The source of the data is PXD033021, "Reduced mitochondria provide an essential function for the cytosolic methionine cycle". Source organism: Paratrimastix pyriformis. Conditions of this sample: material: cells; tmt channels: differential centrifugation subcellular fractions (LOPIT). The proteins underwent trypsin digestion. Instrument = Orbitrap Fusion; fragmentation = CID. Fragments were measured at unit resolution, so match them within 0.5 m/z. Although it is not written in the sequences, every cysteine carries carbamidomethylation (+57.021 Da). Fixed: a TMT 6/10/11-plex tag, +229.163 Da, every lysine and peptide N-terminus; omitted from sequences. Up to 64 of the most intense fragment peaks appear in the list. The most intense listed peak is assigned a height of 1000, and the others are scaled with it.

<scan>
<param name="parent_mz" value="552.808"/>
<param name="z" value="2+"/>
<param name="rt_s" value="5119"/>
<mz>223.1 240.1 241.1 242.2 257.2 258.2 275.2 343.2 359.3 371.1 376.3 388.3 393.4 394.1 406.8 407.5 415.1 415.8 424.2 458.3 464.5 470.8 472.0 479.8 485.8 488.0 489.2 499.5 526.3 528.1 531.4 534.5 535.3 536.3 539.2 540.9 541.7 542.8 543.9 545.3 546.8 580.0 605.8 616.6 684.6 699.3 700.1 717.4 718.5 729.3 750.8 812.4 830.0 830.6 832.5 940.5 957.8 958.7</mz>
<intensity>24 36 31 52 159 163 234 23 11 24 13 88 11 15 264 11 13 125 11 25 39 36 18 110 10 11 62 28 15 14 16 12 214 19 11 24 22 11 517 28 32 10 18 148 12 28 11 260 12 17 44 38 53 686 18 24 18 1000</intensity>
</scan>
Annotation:
* 275.2 = y2 +QQ
* 388.3 = y3 +L
* 489.2 = y4 +T
* 343.2 = b1 +I
* 458.3 = b2 +D
* 545.3 = b3 +S
* 616.6 = b4 +A
* 717.4 = b5 +T
* 830.6 = b6 +L
* 958.7 = b7 +Q
* 257.2 = y2-H2O
* 258.2 = y2-NH3
* 371.1 = y3-NH3
* 699.3 = b5-H2O
* 812.4 = b6-H2O
* 940.5 = b7-H2O
* 543.9 = parent-H2O++
* 718.5 = b5 iso1
Proposed sequence: IDSATLQQ (prob. 0.99)
Intensity explained: 71%
Cleavages seen: 7 of 7
Source protein: 60S ribosomal protein L10a (PAPYR_5675, A0ABQ8UKK6)
Location: 4-11
Organism: Paratrimastix pyriformis
Specificity: one end was not made by the enzyme
Order taken from the database: none